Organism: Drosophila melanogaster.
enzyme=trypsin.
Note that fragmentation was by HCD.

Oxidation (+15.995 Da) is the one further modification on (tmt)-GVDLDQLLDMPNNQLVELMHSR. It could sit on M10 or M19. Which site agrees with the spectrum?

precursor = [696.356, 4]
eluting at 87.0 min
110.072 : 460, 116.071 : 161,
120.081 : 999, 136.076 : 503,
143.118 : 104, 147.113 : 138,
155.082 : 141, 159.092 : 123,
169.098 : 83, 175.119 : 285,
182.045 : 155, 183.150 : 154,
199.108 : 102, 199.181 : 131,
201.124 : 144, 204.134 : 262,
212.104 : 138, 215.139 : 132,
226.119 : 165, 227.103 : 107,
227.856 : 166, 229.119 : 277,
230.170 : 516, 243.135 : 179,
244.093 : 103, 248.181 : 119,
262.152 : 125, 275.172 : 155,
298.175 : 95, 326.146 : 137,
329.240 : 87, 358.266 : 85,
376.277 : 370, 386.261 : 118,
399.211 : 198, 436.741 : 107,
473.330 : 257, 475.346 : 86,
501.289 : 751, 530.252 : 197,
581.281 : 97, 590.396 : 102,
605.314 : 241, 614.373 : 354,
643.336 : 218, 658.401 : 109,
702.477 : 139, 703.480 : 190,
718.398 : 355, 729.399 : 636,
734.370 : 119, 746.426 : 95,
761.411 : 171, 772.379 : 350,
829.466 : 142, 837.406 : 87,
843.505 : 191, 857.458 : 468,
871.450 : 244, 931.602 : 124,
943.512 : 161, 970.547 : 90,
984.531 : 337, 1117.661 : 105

M10 is the site: (tmt)-GVDLDQLLDM(ox)PNNQLVELMHSR. Ion evidence (y6 at 772.379, y7 at 871.450 and y8 at 984.531) fits M10, not M19.

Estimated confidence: confident, 99%
Peak assignments:
- 501.29: b3
- 729.40: b5
- 230.17: tag ion
- 857.46: b6
- 110.07: H immonium
- 614.37: b4
- 772.38: y6
- 984.53: y8
- 175.12: y1
- 871.45: y7
- 643.34: y5
- 399.21: y3
- 530.25: y4
- 829.47: a6
- 326.15: int(PNN)
- 262.15: y2
- 386.26: b2
- 970.55: b7
- 358.27: a2